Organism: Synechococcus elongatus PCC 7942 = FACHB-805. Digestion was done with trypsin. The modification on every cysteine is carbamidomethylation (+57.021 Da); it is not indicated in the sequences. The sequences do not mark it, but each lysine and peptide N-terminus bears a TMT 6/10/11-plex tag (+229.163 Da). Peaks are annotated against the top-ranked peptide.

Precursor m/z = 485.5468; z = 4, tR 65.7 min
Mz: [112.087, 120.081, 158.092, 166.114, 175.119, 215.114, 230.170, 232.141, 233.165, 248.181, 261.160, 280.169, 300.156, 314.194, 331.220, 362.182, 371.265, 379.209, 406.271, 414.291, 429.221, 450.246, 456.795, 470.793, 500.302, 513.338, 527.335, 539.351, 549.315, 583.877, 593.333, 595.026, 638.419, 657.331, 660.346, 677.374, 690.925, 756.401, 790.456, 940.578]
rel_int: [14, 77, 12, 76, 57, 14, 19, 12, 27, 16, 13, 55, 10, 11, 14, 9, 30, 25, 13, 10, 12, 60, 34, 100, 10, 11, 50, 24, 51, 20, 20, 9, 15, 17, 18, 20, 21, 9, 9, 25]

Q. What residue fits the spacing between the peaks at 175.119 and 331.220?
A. Subtraction gives 156.101, which matches the residue mass of arginine (R) (156.101).

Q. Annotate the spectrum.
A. 175.119 [y1] | 331.220 [y2] | 166.114 [y2++] | 280.169 [y4++] | 500.302 [y8++] | 593.333 [y10++] | 406.271 [b6++] | 940.578 [b7] | 470.793 [b7++] | 527.335 [b8++] | 583.877 [b9++] | 690.925 [b11++] | 158.092 [y1-NH3] | 314.194 [y2-NH3] | 429.221 [y3-NH3] | 215.114 [y3-NH3++] | 657.331 [y5-NH3] | 756.401 [y6-NH3] | 539.351 [b3-NH3] | 638.419 [b4-NH3] | 300.156 [GEL internal] | 112.087 [Imm-R-NH3] | 230.170 [tag ion]

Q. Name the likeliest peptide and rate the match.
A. RLGVVGELLVDIDRR
Certainty: high
Also possible: none